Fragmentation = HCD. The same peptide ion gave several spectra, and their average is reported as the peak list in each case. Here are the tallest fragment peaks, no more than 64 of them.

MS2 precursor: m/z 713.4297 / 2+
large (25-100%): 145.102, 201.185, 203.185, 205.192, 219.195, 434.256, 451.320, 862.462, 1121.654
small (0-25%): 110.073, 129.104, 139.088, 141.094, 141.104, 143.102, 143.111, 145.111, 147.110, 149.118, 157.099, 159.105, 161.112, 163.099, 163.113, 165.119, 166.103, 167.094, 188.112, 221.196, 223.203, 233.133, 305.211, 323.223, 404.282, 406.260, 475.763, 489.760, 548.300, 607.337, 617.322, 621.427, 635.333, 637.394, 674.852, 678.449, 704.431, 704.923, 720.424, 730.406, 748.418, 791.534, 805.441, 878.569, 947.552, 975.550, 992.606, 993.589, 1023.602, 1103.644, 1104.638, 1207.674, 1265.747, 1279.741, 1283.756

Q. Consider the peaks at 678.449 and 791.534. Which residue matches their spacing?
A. The difference is 113.085, which corresponds to leucine or isoleucine (L/I), residue mass 113.084.

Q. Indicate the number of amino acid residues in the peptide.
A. The peptide has 8 residues.

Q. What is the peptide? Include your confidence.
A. [iTRAQ8plex]-ENSLGGIK[iTRAQ8plex] 99%

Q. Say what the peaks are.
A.
mz,ion
434.256,b1
451.320,y1
862.462,b6
635.333,b3
305.211,cleaved tag
548.300,b2
678.449,y4
975.550,b7
748.418,b4
992.606,y7
805.441,b5
704.923,prec-NH3²⁺
617.322,b3-H2O
720.424,a4
607.337,a3
947.552,a7
791.534,y5
730.406,b4-H2O
621.427,y3
878.569,y6
406.260,a1
704.431,prec-H2O²⁺

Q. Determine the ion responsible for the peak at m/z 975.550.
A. Peak m/z 975.550 -> b7: the first 7 residues (ENSLGGI), charge 1+.